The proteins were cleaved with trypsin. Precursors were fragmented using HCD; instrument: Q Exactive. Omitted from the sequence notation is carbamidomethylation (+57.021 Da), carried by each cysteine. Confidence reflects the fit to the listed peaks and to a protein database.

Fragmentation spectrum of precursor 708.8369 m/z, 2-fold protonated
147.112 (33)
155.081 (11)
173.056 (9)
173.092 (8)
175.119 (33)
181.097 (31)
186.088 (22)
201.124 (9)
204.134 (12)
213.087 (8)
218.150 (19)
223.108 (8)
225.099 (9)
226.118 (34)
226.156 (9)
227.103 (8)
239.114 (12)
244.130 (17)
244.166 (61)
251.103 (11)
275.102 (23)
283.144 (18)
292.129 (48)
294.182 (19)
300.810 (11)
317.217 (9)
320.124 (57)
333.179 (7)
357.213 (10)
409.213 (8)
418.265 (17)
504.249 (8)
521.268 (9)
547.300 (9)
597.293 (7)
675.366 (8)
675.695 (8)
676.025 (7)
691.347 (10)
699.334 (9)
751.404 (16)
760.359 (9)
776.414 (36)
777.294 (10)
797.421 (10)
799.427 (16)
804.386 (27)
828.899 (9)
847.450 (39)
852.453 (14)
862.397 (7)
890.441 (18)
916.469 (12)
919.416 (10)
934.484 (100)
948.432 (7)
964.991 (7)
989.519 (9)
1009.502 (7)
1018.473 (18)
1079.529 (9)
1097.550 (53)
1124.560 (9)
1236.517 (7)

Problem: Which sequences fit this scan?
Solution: {"DGFYSATQETVAK": "99%"}

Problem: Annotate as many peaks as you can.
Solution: 934.484 y9 | 320.124 b3 | 1097.550 y10 | 292.129 a3 | 847.450 y8 | 776.414 y7 | 147.112 y1 | 218.150 y2 | 418.265 y4 | 916.469 y9-H2O | 251.103 YS internal | 1079.529 y10-H2O | 201.124 y2-NH3 | 173.056 b2 | 317.217 y3 | 223.108 YS-CO internal | 675.366 y6
Probable co-eluting peptide: ATALLHSAEDQHTYNVTVR, 3+, precursor 709.36. Ions: 173.092 b2 | 175.119 y1 | 244.130 b3 | 357.213 b4 | 751.404 y6 | 852.453 y7 | 989.519 y8